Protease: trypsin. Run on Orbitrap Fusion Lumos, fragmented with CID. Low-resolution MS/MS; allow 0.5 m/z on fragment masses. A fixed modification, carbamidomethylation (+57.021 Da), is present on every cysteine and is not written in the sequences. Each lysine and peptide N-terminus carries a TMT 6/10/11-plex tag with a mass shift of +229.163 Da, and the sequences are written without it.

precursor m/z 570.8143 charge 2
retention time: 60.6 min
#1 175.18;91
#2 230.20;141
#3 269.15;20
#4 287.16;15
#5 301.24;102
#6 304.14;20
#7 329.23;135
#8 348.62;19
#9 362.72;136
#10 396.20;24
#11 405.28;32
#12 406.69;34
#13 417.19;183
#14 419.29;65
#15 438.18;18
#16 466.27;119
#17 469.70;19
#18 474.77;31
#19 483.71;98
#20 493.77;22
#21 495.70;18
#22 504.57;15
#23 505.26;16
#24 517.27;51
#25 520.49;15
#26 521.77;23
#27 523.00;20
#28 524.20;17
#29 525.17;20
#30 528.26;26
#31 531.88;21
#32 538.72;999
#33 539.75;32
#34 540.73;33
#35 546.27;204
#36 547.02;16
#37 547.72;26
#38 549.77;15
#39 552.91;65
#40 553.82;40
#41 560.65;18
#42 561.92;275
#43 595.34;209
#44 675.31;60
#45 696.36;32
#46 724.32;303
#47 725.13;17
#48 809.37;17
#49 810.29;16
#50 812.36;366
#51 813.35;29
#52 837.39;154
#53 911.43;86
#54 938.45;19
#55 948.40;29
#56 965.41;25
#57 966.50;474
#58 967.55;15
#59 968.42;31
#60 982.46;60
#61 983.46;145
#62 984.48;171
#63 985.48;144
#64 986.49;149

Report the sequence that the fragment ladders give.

For the precursor at m/z 570.8143 in charge state 2+, the neutral mass is 1139.614 Da.

Stepping through the y ions from the C-terminus, beginning from water plus a proton (19.018):
y1 175.18: +156.16 = R
y2 304.14: +128.96 = E
y3 417.19: +113.05 = L/I
y4 546.27: +129.08 = E
y5 675.31: +129.04 = E
y6 812.36: +137.05 = H
What is left from the last y ion to MH+: 328.26 = V with the terminal +229.16

The b-ion series, read from the N-terminus, with a start of 1.007 (one proton):
b1 329.23: +328.22 = V with the terminal +229.16
b2 466.27: +137.04 = H
b3 595.34: +129.07 = E
b4 724.32: +128.98 = E
b5 837.39: +113.07 = L/I
b6 966.50: +129.11 = E
Taking water and the last b ion from MH+ leaves 156.11 = R

It matches VHEEIER, which is 1139.614 Da by calculation. These steps cannot tell L from I.

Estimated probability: 98%
Identified fragments: 175.18: y1, 301.24: a1, 304.14: y2, 329.23: b1, 362.72: b4 2+, 406.69: y6 2+, 417.19: y3, 466.27: b2, 483.71: b6 2+, 528.26: y4-H2O, 546.27: y4, 561.92: p-H2O 2+, 595.34: b3, 675.31: y5, 696.36: a4, 724.32: b4, 725.13: b4 isotope, 812.36: y6, 813.35: y6 isotope, 837.39: b5, 948.40: b6-H2O, 966.50: b6, 967.55: b6 isotope